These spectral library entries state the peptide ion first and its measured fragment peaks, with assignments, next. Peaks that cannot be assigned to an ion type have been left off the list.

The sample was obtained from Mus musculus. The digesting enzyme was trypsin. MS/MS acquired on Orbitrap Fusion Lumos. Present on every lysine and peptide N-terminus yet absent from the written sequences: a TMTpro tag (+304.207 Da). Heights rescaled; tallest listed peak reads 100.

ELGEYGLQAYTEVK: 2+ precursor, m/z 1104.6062
136.076 ... 6 immonium Y
299.171 ... 5 int GLQ
305.214 ... 25 whole tag
406.262 ... 17 a1
434.257 ... 82 b1
451.319 ... 100 y1
519.345 ... 7 a2
547.340 ... 41 b2
550.387 ... 51 y2
604.362 ... 27 b3
661.419 ... 6 y3-H2O
679.430 ... 32 y3
705.408 ... 19 a4
733.405 ... 81 b4
780.477 ... 49 y4
868.471 ... 14 a5
896.466 ... 50 b5
935.477 ... 4 b6-H2O
943.539 ... 35 y5
953.489 ... 74 b6
996.562 ... 4 y6-H2O
1014.578 ... 44 y6
1038.576 ... 20 a7
1066.573 ... 57 b7
1124.619 ... 7 y7-H2O
1142.635 ... 25 y7
1166.635 ... 7 a8
1194.630 ... 63 b8
1255.724 ... 8 y8
1265.668 ... 50 b9
1312.740 ... 22 y9
1400.734 ... 7 a10
1428.733 ... 19 b10
1475.805 ... 15 y10
1511.761 ... 3 b11-H2O
1529.776 ... 9 b11
1604.854 ... 4 y11
1640.798 ... 4 b12-H2O
1658.819 ... 14 b12
1661.864 ... 9 y12
1757.894 ... 10 b13
1774.941 ... 6 y13
Certainty: 0.99

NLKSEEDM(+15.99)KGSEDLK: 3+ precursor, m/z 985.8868
305.214 ... 48 whole tag
419.256 ... 28 b1
451.317 ... 74 y1
532.339 ... 17 b2
564.402 ... 100 y2
679.428 ... 23 y3
712.895 ... 18 b7²⁺
895.495 ... 14 y5
952.519 ... 31 y6
964.549 ... 38 precursor-CH4SO³⁺
1424.779 ... 56 b7
Certainty: 0.99